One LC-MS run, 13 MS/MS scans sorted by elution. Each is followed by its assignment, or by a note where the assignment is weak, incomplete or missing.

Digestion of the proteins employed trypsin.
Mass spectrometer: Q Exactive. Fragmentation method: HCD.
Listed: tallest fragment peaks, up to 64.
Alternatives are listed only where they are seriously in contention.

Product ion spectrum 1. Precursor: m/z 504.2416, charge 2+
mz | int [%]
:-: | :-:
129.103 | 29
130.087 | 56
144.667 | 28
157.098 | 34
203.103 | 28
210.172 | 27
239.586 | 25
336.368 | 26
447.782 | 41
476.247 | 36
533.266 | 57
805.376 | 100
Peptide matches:
* TTSNAGAGSGGK: 90%
Elemental formula: C38H66N14O18
Peaks accounted for:
805.38  y10+
533.27  y7+
130.09  y1-NH3+
476.25  y6+
129.10  y1-H2O+
203.10  b2+

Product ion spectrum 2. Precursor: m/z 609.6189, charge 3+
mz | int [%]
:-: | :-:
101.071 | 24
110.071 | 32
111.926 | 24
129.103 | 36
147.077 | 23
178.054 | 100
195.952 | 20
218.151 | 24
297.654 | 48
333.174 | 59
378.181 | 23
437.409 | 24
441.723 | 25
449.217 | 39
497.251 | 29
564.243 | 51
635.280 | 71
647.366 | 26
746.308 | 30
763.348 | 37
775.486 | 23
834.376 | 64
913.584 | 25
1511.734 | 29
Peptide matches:
* NKDVHAAEQAQADAC[+57.0215]AK: 99%
Elemental formula: C73H119N25O28S
Peaks accounted for:
635.28  y6+
834.38  y8+
333.17  b6++
564.24  y5+
297.65  b5++
449.22  y4+
763.35  y7+
129.10  y1-H2O+
110.07  imm. H
746.31  y7-NH3+
101.07  imm. Q
218.15  y2+
378.18  y3+

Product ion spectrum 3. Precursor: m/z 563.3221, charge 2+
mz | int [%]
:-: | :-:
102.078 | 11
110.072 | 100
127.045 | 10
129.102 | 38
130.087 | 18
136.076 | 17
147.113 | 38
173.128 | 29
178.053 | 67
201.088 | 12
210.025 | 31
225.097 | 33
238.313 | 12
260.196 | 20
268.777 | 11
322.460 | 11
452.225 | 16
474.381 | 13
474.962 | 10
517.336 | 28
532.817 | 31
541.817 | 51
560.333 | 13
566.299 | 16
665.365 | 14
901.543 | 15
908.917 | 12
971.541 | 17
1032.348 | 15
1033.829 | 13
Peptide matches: none found

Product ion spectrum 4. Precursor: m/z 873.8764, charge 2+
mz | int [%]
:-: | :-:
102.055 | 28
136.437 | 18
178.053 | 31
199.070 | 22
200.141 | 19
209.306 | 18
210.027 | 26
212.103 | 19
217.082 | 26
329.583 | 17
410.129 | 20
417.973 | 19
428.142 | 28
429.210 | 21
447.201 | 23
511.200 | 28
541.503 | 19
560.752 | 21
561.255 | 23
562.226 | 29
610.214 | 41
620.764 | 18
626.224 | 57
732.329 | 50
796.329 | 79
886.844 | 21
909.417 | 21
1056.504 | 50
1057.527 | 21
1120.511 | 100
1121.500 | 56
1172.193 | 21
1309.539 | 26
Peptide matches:
* [-17.0265]-QASENNPNLGIDC[+57.0215]M[+15.9949]GK: 90%
Elemental formula: C69H111N21O28S2
Peaks accounted for:
1120.51  y10+
796.33  y7+
626.22  y5+
1121.50  b11+
1056.50  y10-CH4SO+
732.33  y7-CH4SO+
610.21  b6-NH3+
562.23  y5-CH4SO+
511.20  y4+
102.06  imm. E
561.26  y10++ M+1
447.20  y4-CH4SO+
909.42  y8+
560.75  y10++

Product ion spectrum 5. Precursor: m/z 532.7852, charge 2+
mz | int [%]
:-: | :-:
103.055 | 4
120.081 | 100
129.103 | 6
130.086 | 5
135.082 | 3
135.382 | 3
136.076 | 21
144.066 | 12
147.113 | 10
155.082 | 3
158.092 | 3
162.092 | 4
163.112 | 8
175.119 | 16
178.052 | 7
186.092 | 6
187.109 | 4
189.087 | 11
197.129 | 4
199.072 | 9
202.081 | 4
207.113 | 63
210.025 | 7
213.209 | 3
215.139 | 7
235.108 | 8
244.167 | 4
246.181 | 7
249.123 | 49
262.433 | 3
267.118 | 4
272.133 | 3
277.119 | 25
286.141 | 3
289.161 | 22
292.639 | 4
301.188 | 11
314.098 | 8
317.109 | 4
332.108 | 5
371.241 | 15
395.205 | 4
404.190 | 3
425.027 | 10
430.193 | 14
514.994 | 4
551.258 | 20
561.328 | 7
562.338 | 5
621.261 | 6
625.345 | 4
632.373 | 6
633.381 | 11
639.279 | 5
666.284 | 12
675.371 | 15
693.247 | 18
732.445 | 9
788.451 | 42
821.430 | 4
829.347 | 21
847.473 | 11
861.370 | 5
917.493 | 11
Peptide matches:
* FELNSDIVK: 90%
Elemental formula: C48H77N11O16
Peaks accounted for:
120.08  imm. F
249.12  a2+
788.45  y7+
277.12  b2+
675.37  y6+
430.19  internal LNSD
917.49  y8+
147.11  y1+
246.18  y2+
561.33  y5+
129.10  y1-H2O+
130.09  y1-NH3+
317.11  internal NSD
Probably mixed in: SFYDFDNR [z=2] - y1+ 175.12, b2+ 235.11, y2+ 289.16, y3+ 404.19, y4+ 551.26, y5+ 666.28, y6+ 829.35

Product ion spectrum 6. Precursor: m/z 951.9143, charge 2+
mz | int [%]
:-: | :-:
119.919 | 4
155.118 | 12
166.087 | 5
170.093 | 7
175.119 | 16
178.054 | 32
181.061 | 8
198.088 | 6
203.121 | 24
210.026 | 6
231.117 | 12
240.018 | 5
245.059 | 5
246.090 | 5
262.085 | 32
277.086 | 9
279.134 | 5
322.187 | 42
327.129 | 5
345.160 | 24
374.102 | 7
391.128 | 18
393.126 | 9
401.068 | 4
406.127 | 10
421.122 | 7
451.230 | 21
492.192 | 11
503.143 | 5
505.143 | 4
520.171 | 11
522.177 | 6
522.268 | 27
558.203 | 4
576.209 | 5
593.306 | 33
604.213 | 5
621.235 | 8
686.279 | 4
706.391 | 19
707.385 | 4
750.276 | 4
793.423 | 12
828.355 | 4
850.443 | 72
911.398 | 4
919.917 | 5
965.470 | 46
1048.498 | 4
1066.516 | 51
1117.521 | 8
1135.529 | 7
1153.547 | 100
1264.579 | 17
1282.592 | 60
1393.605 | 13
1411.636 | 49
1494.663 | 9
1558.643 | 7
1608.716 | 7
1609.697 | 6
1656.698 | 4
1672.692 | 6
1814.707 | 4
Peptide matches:
* VMNM[+15.9949]EESTNGSLAAEFR via the M+1 peak: 90%
Elemental formula: C77H124N22O30S2
Peaks accounted for:
850.44  y8+
322.19  y2+
593.31  y5+
522.27  y4+
203.12  a2+
345.16  b3+
451.23  y3+
706.39  y6+
391.13  internal NM[+15.9949]E
1264.58  y12-NH3+
175.12  y1+
1393.61  y13-NH3+
793.42  y7+
231.12  b2+
520.17  internal NM[+15.9949]EE
492.19  b4+
406.13  internal M[+15.9949]EE
393.13  internal MNM[+15.9949]
621.24  b5+
1135.53  y11-NH3+
604.21  b5-NH3+
686.28  b6-CH4SO+
750.28  b6+
1048.50  y10-NH3+

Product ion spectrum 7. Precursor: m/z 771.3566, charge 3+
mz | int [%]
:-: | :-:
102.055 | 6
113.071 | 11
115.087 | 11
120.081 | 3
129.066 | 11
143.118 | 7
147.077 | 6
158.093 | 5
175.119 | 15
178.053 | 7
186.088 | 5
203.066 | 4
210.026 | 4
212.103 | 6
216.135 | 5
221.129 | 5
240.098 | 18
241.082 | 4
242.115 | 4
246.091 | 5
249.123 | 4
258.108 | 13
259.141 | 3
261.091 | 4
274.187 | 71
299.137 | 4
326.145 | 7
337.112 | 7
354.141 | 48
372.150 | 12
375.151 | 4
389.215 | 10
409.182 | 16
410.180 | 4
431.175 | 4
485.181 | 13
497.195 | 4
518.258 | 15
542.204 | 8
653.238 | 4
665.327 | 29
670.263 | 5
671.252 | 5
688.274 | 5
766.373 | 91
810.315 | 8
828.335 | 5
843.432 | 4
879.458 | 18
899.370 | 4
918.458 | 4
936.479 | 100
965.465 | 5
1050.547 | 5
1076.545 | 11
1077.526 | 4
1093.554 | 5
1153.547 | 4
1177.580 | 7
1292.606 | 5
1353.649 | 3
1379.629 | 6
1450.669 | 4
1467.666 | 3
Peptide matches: no reliable match

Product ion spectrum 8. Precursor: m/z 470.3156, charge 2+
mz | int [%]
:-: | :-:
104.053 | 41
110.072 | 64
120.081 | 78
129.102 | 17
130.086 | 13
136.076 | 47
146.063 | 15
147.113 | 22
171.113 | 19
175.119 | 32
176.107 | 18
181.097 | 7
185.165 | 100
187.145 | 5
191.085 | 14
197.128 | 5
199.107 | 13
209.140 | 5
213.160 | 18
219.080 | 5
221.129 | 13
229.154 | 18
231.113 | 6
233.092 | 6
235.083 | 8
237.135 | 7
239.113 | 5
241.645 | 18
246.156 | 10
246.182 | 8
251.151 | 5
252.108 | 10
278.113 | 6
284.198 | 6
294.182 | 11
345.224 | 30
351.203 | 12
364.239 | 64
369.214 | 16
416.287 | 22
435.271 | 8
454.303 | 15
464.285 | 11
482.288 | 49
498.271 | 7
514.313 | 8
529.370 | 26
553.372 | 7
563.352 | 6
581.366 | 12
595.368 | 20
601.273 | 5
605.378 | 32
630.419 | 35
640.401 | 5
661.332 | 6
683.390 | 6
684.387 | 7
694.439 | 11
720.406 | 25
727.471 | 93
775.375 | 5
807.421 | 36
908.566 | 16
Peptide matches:
* VIPTIGLVK: 50%
* VIPTLGLVK: 50%
Leucine and isoleucine cannot be told apart here.
Peaks accounted for, assuming the first:
185.17  a2+
727.47  y7+
364.24  y7++
630.42  y6+
529.37  y5+
147.11  y1+
416.29  y4+
213.16  b2+
229.15  y2-NH3+
129.10  y1-H2O+
369.21  internal PTIG
130.09  y1-NH3+
581.37  b6+
246.18  y2+
553.37  a6+
284.20  internal IGL
563.35  b6-H2O+
Probably mixed in: YNYFGFK [z=2] - b2+ 278.11, y2+ 294.18, y3+ 351.20, y4+ 498.27, y5+ 661.33, y6+ 775.38

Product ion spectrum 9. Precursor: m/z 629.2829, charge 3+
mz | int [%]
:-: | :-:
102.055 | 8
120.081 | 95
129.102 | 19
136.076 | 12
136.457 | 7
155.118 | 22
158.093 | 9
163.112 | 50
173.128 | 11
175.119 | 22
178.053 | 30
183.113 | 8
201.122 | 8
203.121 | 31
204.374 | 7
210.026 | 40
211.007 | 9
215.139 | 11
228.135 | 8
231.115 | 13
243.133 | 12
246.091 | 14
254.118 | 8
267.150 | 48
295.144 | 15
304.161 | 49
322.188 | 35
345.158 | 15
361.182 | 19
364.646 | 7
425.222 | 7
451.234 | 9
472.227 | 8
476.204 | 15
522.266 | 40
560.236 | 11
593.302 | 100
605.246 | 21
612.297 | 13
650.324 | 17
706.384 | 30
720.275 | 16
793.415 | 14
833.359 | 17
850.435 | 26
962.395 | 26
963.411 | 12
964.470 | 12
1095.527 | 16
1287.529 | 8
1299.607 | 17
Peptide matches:
* VMNMEESTNGSLAAEFR: 99%
Elemental formula: C77H124N22O29S2
Protein: Signal transducer and activator of transcription 1-alpha/beta (STAT1, P42224)
Location: 389-405
Peaks accounted for:
593.30  y5+
120.08  imm. F
522.27  y4+
322.19  y2+
203.12  a2+
706.38  y6+
850.44  y8+
175.12  y1+
605.25  b5+
345.16  b3+
476.20  b4+
793.42  y7+
246.09  internal MN
231.12  b2+
964.47  y9+
173.13  internal SL-CO
158.09  y1-NH3+
451.23  y3+
201.12  internal SL
102.06  imm. E
183.11  internal SL-H2O

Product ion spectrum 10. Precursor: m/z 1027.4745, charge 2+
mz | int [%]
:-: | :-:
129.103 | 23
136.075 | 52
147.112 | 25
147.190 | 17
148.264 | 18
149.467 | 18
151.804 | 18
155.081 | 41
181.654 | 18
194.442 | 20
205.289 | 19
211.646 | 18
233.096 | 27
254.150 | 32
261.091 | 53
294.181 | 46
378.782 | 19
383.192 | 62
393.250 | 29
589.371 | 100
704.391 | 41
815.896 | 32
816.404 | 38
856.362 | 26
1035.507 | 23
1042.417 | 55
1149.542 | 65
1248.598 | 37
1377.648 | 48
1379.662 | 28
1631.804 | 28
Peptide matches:
* EMYPGVEVNTDDDPVVFK: 99%
Elemental formula: C91H136N20O32S
Peaks accounted for:
589.37  y5+
1149.54  y10+
383.19  internal PGVE
261.09  b2+
136.08  imm. Y
1377.65  y12+
294.18  y2+
155.08  internal PG
704.39  y6+
816.40  y15++ M+1
1248.60  y11+
254.15  internal PGV
815.90  y15++
393.25  y3+
233.10  a2+
147.11  y1+
1035.51  y9+
129.10  y1-H2O+

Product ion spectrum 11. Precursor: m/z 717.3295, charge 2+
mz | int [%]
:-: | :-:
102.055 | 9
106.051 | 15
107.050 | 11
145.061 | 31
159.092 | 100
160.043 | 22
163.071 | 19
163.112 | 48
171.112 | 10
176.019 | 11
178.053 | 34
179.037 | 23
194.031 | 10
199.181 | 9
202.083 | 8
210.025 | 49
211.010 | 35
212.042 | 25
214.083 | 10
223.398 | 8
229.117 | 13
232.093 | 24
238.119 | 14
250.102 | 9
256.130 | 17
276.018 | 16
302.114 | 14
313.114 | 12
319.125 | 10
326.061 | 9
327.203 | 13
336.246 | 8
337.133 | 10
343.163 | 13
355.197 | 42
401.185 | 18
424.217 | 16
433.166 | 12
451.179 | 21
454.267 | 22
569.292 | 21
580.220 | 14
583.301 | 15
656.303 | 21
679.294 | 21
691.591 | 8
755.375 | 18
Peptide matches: unassigned

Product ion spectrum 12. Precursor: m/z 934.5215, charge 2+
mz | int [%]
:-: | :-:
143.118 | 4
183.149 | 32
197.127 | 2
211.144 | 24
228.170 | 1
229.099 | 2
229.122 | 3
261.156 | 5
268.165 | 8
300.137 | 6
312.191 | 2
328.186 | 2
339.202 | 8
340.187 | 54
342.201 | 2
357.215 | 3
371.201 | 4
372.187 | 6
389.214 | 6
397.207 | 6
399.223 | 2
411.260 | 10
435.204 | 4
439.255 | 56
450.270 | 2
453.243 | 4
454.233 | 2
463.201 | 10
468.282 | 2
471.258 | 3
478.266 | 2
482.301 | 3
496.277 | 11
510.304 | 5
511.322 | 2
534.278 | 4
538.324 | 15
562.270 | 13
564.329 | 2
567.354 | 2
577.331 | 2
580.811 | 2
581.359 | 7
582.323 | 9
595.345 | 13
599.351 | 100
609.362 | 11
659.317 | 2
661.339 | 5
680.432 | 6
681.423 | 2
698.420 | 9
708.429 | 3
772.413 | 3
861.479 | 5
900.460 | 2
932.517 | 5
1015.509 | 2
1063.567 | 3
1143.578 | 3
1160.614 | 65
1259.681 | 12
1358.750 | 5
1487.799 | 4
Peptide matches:
* GIPIEVVPMAYVPIQNK: 99%
Elemental formula: C87H142N20O23S
Peaks accounted for:
599.35  y5+
1160.61  y10+
439.26  internal PIEV
340.19  internal PIE
183.15  internal IP-CO
211.14  internal IP
538.32  internal PIEVV
562.27  internal PMAYV
1259.68  y11+
609.36  b6+
463.20  internal PMAY
698.42  y6+
582.32  y5-NH3+
339.20  internal PIQ
268.17  b3+
389.21  y3+
372.19  y3-NH3+
300.14  internal PMA
680.43  a7+
861.48  y7+
1358.75  y12+
932.52  y8+
261.16  y2+
453.24  internal PIQN
143.12  a2+
1487.80  y13+
371.20  y3-H2O+
708.43  b7+
1143.58  y10-NH3+
1063.57  y9+
328.19  internal EVV
342.20  internal IEV
659.32  internal PMAYVP
229.10  internal PM
580.81  y10++
197.13  internal VP

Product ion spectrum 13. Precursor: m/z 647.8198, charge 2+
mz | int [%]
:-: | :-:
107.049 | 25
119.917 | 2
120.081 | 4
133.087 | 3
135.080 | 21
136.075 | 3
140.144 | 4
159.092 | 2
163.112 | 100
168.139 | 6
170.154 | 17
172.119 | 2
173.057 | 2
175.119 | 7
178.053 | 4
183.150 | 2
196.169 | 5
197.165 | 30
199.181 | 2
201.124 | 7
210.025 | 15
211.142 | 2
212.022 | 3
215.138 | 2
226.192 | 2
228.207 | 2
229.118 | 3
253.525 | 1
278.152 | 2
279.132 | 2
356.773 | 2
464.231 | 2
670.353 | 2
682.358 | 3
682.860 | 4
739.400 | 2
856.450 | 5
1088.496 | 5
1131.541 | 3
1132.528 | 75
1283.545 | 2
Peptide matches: none found